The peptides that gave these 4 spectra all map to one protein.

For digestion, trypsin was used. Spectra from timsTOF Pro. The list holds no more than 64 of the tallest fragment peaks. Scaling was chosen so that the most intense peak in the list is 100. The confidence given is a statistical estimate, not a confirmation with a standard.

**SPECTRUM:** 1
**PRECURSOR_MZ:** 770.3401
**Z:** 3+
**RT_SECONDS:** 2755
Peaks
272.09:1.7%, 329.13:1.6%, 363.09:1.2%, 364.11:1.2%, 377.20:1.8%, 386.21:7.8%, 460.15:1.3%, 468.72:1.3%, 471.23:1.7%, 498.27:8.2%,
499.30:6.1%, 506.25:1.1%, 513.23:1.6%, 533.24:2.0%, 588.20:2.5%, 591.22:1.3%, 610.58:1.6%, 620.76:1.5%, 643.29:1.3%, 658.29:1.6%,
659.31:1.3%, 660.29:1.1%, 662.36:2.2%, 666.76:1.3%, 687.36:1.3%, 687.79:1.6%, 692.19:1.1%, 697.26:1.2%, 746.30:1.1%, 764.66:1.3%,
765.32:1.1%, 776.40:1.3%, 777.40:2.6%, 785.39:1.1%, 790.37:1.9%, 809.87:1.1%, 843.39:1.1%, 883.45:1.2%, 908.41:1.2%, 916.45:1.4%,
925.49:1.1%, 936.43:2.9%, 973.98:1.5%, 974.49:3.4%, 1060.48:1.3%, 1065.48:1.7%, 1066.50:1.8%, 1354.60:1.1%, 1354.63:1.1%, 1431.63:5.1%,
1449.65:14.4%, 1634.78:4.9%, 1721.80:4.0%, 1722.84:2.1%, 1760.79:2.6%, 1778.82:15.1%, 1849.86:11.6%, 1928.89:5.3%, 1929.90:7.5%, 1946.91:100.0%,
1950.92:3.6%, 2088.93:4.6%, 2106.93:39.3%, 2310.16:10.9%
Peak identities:
| m/z | ion |
|---|---|
| 386.21 | y3 +PNR |
| 499.30 | y4 +L |
| 662.36 | y5 +Y |
| 776.40 | y6 +N |
| 936.43 | y7 +C[+57.0215] |
| 468.72 | y7++ |
| 1065.48 | y8 +E |
| 533.24 | y8++ |
| 1449.65 | y11 +PWT |
| 1634.78 | y13 +GK |
| 1721.80 | y14 +S |
| 1778.82 | y15 +G |
| 1849.86 | y16 +A |
| 1946.91 | y17 +P |
| 2106.93 | y18 +C[+57.0215] |
| 363.09 | b3 +SDC[+57.0215] |
| 460.15 | b4 +P |
| 588.20 | b6 +AG |
| 1431.63 | y11-H2O |
| 1760.79 | y15-H2O |
| 916.45 | y16-H2O++ |
| 1928.89 | y17-H2O |
| 1929.90 | y17-NH3 |
| 2088.93 | y18-H2O |
| 764.66 | p-NH3+++ |
| 329.13 | internal C[+57.0215]PA |
| 498.27 | internal PAGSGK |
Suggested sequence: SDC[+57.0215]PAGSGKPWTEC[+57.0215]NYLPNR
Est. probability: 0.99

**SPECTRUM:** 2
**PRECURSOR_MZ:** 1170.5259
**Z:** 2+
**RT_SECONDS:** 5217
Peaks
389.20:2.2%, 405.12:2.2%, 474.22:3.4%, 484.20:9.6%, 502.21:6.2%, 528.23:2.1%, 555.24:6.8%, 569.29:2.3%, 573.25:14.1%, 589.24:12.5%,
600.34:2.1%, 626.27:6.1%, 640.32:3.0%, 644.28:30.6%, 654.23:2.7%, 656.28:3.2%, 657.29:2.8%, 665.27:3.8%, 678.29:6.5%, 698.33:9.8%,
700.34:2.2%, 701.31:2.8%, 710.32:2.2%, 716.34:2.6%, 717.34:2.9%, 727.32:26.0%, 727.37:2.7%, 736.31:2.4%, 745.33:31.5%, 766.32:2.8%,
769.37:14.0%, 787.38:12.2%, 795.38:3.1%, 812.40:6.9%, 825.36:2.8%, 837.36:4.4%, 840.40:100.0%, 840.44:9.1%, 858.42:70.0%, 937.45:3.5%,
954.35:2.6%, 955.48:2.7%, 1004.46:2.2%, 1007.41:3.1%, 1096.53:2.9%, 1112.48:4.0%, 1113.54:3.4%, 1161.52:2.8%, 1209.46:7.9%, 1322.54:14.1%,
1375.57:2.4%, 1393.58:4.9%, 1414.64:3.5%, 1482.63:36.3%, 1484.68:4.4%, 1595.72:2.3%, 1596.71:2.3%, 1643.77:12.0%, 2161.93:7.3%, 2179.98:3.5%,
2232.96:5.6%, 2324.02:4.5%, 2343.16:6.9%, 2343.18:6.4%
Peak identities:
| m/z | ion |
|---|---|
| 389.20 | y4 |
| 678.29 | y7 +SDS |
| 825.36 | y8 +F |
| 1112.48 | y10 +WT |
| 1482.63 | y14 |
| 1595.72 | y15 +L |
| 502.21 | b5 |
| 573.25 | b6 +A |
| 644.28 | b7 +A |
| 745.33 | b8 +T |
| 858.42 | b9 +L |
| 955.48 | b10 +P |
| 1113.54 | b12 +SA |
| 1414.64 | b14 +DW |
| 2179.98 | b21 |
| 484.20 | b5-H2O |
| 555.24 | b6-H2O |
| 626.27 | b7-H2O |
| 727.32 | b8-H2O |
| 840.40 | b9-H2O |
| 937.45 | b10-H2O |
| 2161.93 | b21-H2O |
| 2232.96 | b22-H2O |
| 474.22 | a5 |
| 717.34 | a8 |
| 1161.52 | p-H2O++ |
| 405.12 | internal SDSD |
Suggested sequence: AATEEAATLPSADWTFSDSDLAA
Est. probability: 0.99

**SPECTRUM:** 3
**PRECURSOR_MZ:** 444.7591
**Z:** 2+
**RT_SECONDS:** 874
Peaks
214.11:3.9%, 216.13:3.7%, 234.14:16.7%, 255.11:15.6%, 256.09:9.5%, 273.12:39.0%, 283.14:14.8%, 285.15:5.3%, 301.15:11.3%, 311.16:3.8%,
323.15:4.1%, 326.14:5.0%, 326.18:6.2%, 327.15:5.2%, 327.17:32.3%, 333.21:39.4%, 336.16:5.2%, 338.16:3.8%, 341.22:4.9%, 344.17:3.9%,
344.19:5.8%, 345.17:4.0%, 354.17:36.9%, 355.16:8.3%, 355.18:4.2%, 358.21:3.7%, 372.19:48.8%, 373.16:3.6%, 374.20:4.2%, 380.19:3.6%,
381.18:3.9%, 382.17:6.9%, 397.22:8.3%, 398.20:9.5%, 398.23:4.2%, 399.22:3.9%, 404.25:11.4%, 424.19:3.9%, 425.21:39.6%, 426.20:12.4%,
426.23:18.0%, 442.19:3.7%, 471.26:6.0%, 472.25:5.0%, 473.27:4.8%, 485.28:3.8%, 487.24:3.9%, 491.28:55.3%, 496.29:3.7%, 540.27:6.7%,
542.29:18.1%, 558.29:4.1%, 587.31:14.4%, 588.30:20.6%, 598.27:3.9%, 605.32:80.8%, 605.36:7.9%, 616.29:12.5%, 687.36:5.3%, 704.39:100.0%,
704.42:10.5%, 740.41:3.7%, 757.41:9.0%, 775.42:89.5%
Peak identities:
| m/z | ion |
|---|---|
| 234.14 | y2 +SK |
| 333.21 | y3 +V |
| 404.25 | y4 +A |
| 491.28 | y5 +S |
| 605.32 | y6 +N |
| 704.39 | y7 +V |
| 775.42 | y8 +A |
| 216.13 | y2-H2O |
| 473.27 | y5-H2O |
| 587.31 | y6-H2O |
| 588.30 | y6-NH3 |
| 687.36 | y7-NH3 |
| 757.41 | y8-H2O |
| 214.11 | internal VN |
| 255.11 | internal NSA-H2O |
| 273.12 | internal NSA |
| 283.14 | internal VNS-H2O |
| 285.15 | internal AVN |
| 301.15 | internal VNS |
| 372.19 | internal AVNS |
Suggested sequence: IAVNSAVSK
Est. probability: 0.99

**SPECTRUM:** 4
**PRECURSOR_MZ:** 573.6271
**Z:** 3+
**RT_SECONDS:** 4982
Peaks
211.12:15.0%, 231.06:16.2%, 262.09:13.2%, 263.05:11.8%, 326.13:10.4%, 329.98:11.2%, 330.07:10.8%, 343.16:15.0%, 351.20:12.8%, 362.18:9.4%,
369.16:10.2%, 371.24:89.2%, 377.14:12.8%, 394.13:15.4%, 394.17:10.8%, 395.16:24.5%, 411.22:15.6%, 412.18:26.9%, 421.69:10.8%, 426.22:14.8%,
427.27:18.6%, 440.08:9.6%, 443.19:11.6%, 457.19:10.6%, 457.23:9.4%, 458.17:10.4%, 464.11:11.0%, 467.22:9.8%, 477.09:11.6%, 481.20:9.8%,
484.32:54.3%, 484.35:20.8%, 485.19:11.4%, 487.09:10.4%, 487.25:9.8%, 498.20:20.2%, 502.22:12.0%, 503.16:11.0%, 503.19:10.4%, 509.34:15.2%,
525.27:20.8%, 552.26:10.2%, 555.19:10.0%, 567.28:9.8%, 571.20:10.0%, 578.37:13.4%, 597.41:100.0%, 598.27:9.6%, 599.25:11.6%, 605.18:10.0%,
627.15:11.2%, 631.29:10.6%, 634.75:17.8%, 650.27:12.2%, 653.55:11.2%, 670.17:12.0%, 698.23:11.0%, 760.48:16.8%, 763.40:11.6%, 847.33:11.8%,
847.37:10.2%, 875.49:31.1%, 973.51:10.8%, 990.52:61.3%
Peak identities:
| m/z | ion |
|---|---|
| 371.24 | y3 +PVR |
| 484.32 | y4 +I |
| 597.41 | y5 +I |
| 760.48 | y6 +Y |
| 875.49 | y7 +D |
| 990.52 | y8 +D |
| 343.16 | b3 +QVD |
| 503.19 | b4 +C[+57.0215] |
| 487.25 | y8-NH3++ |
| 326.13 | b3-NH3 |
| 485.19 | b4-H2O |
| 599.25 | b5-NH3 |
| 231.06 | internal DD |
Suggested sequence: QVDC[+57.0215]LLDDYIIPVR
Est. probability: 0.99

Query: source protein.
Kininogen 1 (kng1, A0A8C9YWN3, Sander lucioperca).

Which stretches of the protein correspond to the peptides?
IAVNSAVSK (42-50), SDCPAGSGKPWTECNYLPNR (105-124), QVDCLLDDYIIPVR (146-159), AATEEAATLPSADWTFSDSDLAA (371-393).

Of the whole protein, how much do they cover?
17% of the protein: 66 of 393 residues.